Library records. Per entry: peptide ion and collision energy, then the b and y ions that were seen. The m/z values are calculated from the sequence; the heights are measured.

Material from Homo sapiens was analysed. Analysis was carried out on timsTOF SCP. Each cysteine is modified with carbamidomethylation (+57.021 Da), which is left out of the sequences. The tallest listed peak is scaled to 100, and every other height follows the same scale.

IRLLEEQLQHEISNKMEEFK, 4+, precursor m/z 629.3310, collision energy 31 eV
294.181 Th, 55 <y2>
377.727 Th, 44 <b6^2>
383.277 Th, 42 <b3>
406.205 Th, 57 <y6^2>
423.224 Th, 43 <y3>
463.226 Th, 51 <y7^2>
496.361 Th, 54 <b4>
506.742 Th, 64 <y8^2>
552.266 Th, 55 <y4>
563.284 Th, 75 <y9^2>
625.403 Th, 47 <b5>
683.307 Th, 38 <y5>
695.378 Th, 63 <b11^2>
751.920 Th, 37 <b12^2>
754.446 Th, 41 <b6>
760.364 Th, 36 <y12^2>
795.436 Th, 29 <b13^2>
811.402 Th, 47 <y6>
816.906 Th, 54 <y13^2>
852.457 Th, 80 <b14^2>
880.935 Th, 100 <y14^2>
882.504 Th, 29 <b7>
916.505 Th, 52 <b15^2>
995.588 Th, 38 <b8>
1009.978 Th, 21 <y16^2>
1066.520 Th, 57 <y17^2>

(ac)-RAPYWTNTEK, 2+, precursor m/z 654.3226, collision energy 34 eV
530.272 Th, 81 <b4>
592.294 Th, 100 <y5>
716.352 Th, 85 <b5>
778.373 Th, 91 <y6>
941.436 Th, 98 <y7>
1032.490 Th, 65 <b8>

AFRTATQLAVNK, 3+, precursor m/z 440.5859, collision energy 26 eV
261.156 Th, 72 <y2>
375.214 Th, 84 <b3>
431.261 Th, 70 <y4>
476.262 Th, 100 <b4>
544.345 Th, 82 <y5>
547.299 Th, 79 <b5>
551.322 Th, 90 <y10^2>
648.346 Th, 46 <b6>
672.404 Th, 62 <y6>
776.405 Th, 15 <b7>

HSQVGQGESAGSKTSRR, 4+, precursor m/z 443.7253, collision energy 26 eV
225.098 Th, 29 <b2>
324.201 Th, 49 <y5^2>
347.667 Th, 2 <b7^2>
353.157 Th, 54 <b3>
367.717 Th, 31 <y6^2>
396.228 Th, 48 <y7^2>
431.746 Th, 75 <y8^2>
452.225 Th, 50 <b4>
475.262 Th, 100 <y9^2>
491.223 Th, 34 <b10^2>
509.247 Th, 37 <b5>
519.300 Th, 21 <y4>
539.784 Th, 40 <y10^2>
568.294 Th, 69 <y11^2>
627.297 Th, 3 <b13^2>
632.324 Th, 38 <y12^2>
637.305 Th, 24 <b6>
660.834 Th, 32 <y13^2>
694.327 Th, 21 <b7>
710.369 Th, 23 <y14^2>
823.369 Th, 15 <b8>
862.485 Th, 19 <y8>

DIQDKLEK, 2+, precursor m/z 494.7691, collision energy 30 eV
357.177 Th, 83 <b3>
517.334 Th, 94 <y4>
600.299 Th, 89 <b5>
632.361 Th, 79 <y5>
760.420 Th, 73 <y6>
873.504 Th, 100 <y7>